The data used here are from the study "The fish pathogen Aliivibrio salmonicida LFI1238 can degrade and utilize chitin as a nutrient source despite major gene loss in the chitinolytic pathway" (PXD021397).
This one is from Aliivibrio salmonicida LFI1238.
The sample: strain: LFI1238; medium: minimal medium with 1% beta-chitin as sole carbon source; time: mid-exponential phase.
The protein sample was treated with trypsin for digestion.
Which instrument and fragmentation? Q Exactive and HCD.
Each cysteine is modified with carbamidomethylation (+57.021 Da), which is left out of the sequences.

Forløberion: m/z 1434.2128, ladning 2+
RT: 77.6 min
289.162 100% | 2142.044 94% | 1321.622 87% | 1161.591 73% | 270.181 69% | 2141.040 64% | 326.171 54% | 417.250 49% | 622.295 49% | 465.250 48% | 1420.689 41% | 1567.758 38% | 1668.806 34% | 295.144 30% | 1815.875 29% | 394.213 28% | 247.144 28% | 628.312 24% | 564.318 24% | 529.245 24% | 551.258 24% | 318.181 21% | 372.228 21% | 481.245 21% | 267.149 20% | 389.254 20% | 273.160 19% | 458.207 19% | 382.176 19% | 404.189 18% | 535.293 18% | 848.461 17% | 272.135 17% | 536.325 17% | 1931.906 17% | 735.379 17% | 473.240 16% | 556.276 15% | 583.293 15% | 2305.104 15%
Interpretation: AVVFFYPLDFTFVCPSELIAFDNR
Conf.: high
Not ruled out: -
Formula: C138H195N29O36S; Theoretical neutral mass: 2866.4040 Da; Intensity explained: 79%; From protein: Thioredoxin peroxidase (VSAL_I2441, B6EK71); Position in protein: 37-60; Residues the ladder does not order: A1-V3, P7-D9, P15-E17, N23-R24
Peaks accounted for: 247.144 -> int(VF); 267.149 -> int(FF-CO); 270.181 -> b3; 272.135 -> y2-NH3; 289.162 -> y2; 295.144 -> int(FF); 326.171 -> int(PLD); 389.254 -> a4; 394.213 -> int(VFF); 404.189 -> y3; 417.250 -> b4; 458.207 -> int(FFY); 473.240 -> int(PLDF); 536.325 -> a5; 551.258 -> y4; 564.318 -> b5; 622.295 -> y5; 735.379 -> y6; 848.461 -> y7; 1161.591 -> y10; 1321.622 -> y11; 1420.689 -> y12; 1567.758 -> y13; 1668.806 -> y14; 1815.875 -> y15; 2141.040 -> y18; 2142.044 -> y18 13C